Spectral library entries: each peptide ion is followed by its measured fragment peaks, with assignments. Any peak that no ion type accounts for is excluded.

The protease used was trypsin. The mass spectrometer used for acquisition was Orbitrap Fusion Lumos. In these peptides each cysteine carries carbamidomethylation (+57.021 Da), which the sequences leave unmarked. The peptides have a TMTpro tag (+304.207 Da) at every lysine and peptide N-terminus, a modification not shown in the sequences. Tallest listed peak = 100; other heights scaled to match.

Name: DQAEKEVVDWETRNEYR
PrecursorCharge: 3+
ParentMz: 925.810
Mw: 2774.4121
|| MZ || Relative intensity || annotation ||
|| 175.118 || 11.1 || y1 ||
|| 338.182 || 46.1 || y2 ||
|| 419.711 || 19.2 || y6^2 ||
|| 420.241 || 15.1 || b1 ||
|| 577.272 || 100.0 || y8^2 ||
|| 704.897 || 8.0 || b7^2 ||
|| 733.855 || 10.4 || y11^2 ||
|| 786.062 || 9.3 || y16^3 ||
|| 811.947 || 19.6 || b9^2 ||
|| 838.413 || 8.1 || y6 ||
|| 919.804 || 49.3 || parent-H2O^3 ||
|| 1014.528 || 11.2 || y13^2 ||
|| 1136.512 || 8.6 || y8-NH3 ||
|| 1153.536 || 39.1 || y8 ||
|| 1169.580 || 8.6 || y16-H2O^2 ||
|| 1170.078 || 14.1 || y16-NH3^2 ||
|| 1178.593 || 39.6 || y16^2 ||
|| 1219.622 || 26.0 || b15^2 ||
|| 1622.878 || 16.5 || b9 ||
END
Conf.: 0.99

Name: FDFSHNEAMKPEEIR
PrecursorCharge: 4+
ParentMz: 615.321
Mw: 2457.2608
|| MZ || Relative intensity || annotation ||
|| 110.071 || 84.1 || immonium H ||
|| 288.202 || 57.2 || y2 ||
|| 305.214 || 36.1 || whole tag ||
|| 460.733 || 16.9 || b5-H2O^2 ||
|| 469.737 || 23.0 || b5^2 ||
|| 526.758 || 24.7 || b6^2 ||
|| 553.294 || 22.5 || y11^3 ||
|| 567.309 || 64.1 || b2 ||
|| 591.278 || 27.8 || b7^2 ||
|| 639.363 || 42.4 || y8^2 ||
|| 643.338 || 66.1 || y5 ||
|| 703.886 || 44.9 || y9^2 ||
|| 714.377 || 34.3 || b3 ||
|| 760.905 || 99.0 || y10^2 ||
|| 783.395 || 29.1 || b4-H2O ||
|| 801.409 || 100.0 || b4 ||
END
Conf.: 0.99

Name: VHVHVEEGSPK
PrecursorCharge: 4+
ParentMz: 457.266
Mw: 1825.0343
|| MZ || Relative intensity || annotation ||
|| 110.071 || 23.6 || immonium H ||
|| 209.140 || 8.3 || HV-CO internal ||
|| 237.135 || 7.7 || HV internal ||
|| 271.174 || 11.5 || b2^2 ||
|| 274.690 || 79.7 || y2^2 ||
|| 305.215 || 13.8 || whole tag ||
|| 335.866 || 4.4 || b6^3 ||
|| 376.288 || 4.2 || a1 ||
|| 378.879 || 4.5 || b7^3 ||
|| 389.237 || 80.2 || b4^2 ||
|| 404.282 || 15.3 || b1 ||
|| 438.771 || 25.1 || b5^2 ||
|| 451.319 || 100.0 || y1 ||
|| 503.292 || 29.6 || b6^2 ||
|| 513.347 || 5.5 || a2 ||
|| 541.341 || 33.1 || b2 ||
|| 548.372 || 37.3 || y2 ||
|| 567.811 || 14.3 || b7^2 ||
|| 596.324 || 16.0 || b8^2 ||
|| 612.413 || 10.7 || a3 ||
|| 630.834 || 11.8 || b9-H2O^2 ||
|| 640.408 || 44.6 || b3 ||
|| 777.467 || 7.2 || b4 ||
END
Conf.: 0.99

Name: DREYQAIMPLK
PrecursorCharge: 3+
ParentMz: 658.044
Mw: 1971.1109
|| MZ || Relative intensity || annotation ||
|| 305.214 || 8.3 || whole tag ||
|| 331.231 || 15.5 || y3^2 ||
|| 420.240 || 8.2 || b1 ||
|| 451.319 || 67.6 || y1 ||
|| 498.755 || 26.6 || b5^2 ||
|| 534.274 || 69.3 || b6^2 ||
|| 564.402 || 29.4 || y2 ||
|| 590.816 || 67.5 || b7^2 ||
|| 656.335 || 37.2 || b8^2 ||
|| 661.455 || 100.0 || y3 ||
|| 688.357 || 11.8 || b3-NH3 ||
|| 792.495 || 32.5 || y4 ||
|| 996.506 || 7.8 || b5 ||
|| 1039.546 || 11.1 || a6 ||
|| 1050.511 || 11.8 || b6-NH3 ||
|| 1067.539 || 21.5 || b6 ||
|| 1180.626 || 22.6 || b7 ||
|| 1283.672 || 27.9 || a8 ||
|| 1311.662 || 31.0 || b8 ||
END
Conf.: 0.99

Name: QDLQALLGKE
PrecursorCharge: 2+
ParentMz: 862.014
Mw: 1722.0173
|| MZ || Relative intensity || annotation ||
|| 305.213 || 27.1 || whole tag ||
|| 405.276 || 12.1 || a1 ||
|| 433.273 || 43.8 || b1 ||
|| 548.299 || 79.8 || b2 ||
|| 580.361 || 17.5 || y2 ||
|| 637.382 || 92.7 || y3 ||
|| 661.381 || 24.5 || b3 ||
|| 750.467 || 58.2 || y4 ||
|| 788.486 || 37.1 || b9^2 ||
|| 789.441 || 76.2 || b4 ||
|| 853.007 || 12.0 || parent-H2O^2 ||
|| 853.503 || 22.5 || parent-NH3^2 ||
|| 934.586 || 49.6 || y6 ||
|| 973.562 || 100.0 || b6 ||
|| 1062.643 || 22.8 || y7 ||
|| 1086.643 || 56.8 || b7 ||
|| 1143.667 || 17.1 || b8 ||
|| 1175.729 || 21.9 || y8 ||
|| 1290.756 || 15.7 || y9 ||
END
Conf.: 0.99